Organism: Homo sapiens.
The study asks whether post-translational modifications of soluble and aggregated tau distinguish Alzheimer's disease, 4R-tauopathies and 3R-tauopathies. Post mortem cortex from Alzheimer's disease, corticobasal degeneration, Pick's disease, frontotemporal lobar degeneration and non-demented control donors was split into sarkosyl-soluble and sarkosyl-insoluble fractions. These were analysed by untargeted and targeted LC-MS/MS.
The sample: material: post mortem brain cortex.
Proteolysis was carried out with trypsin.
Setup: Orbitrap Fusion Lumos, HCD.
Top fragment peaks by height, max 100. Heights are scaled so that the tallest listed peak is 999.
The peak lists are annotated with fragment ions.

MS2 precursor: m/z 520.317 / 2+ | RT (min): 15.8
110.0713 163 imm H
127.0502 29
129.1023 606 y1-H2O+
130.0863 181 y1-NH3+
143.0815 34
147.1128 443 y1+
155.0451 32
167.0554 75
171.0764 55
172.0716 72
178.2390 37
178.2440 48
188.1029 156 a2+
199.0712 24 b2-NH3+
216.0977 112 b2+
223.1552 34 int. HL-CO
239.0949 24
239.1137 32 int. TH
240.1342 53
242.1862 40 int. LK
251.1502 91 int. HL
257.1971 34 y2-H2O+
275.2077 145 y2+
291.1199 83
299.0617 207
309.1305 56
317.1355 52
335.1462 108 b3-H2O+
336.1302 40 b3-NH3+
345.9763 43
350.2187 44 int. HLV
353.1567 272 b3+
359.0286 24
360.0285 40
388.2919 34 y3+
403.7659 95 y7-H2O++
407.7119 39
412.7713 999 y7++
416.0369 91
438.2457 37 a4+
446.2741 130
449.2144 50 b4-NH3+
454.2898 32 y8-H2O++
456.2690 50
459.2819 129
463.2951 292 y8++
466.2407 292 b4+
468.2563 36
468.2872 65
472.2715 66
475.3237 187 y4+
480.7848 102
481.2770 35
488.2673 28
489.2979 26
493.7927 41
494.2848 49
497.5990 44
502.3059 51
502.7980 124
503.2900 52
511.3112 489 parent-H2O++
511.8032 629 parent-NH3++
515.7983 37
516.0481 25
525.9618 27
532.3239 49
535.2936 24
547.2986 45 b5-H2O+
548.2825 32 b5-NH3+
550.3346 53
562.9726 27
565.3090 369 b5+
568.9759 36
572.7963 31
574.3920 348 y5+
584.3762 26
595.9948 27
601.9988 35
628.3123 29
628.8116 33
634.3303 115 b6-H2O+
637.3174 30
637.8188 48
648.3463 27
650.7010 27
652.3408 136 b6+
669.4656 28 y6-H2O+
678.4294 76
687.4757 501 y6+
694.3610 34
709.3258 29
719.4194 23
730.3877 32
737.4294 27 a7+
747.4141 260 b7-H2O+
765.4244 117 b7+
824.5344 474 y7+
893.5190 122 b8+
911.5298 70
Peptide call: NTHLVSLKK 99%
Mods: none
Formula: C46H82N14O13
Intensity explained: 73%
Residues the ladder does not order: none